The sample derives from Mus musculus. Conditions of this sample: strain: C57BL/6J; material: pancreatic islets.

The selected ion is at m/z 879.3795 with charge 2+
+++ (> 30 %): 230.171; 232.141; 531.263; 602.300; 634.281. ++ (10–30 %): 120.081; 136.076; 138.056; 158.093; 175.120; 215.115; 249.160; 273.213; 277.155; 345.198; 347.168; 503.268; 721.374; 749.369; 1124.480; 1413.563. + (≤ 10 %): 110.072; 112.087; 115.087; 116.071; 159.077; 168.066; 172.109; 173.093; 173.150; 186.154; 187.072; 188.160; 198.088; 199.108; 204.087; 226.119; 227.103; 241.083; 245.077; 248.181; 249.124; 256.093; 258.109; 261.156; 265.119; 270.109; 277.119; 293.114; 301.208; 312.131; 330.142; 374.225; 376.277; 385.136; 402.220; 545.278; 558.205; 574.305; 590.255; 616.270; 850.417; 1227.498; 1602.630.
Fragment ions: y1 +R (175.12), y2 +G (232.14), y3 +D (347.17), y6 +GTE (634.28), y11 (1227.50), y13 +GE (1413.56), b1 +[+229.1629]-D (345.20), b2 +G (402.22), b3 +E (531.26), b4 +A (602.30), b5 +F (749.37), b8 +EMN[+0.9840] (1124.48), y1-NH3 (158.09), y2-NH3 (215.12), y3-NH3 (330.14), y6-H2O (616.27), a2 (374.23), a3 (503.27), a4 (574.31), a5 (721.37), int GT (159.08), int GE (187.07), int ED (245.08), int FE-CO (249.12), int GEA (258.11), int FE (277.12), immonium R-NH3 (112.09), immonium F (120.08), intact tag (230.17)
Candidates:
- [+229.1629]-DGEAFEMN[+0.9840]GTEDGR, probability 99%
PTMs: a TMT 6/10/11-plex tag on the N-terminus and deamidation on N8; Chemical formula: C68[13C]4H109N18[15N]O30S; Share of listed intensity explained: 69%; Organism: Mus musculus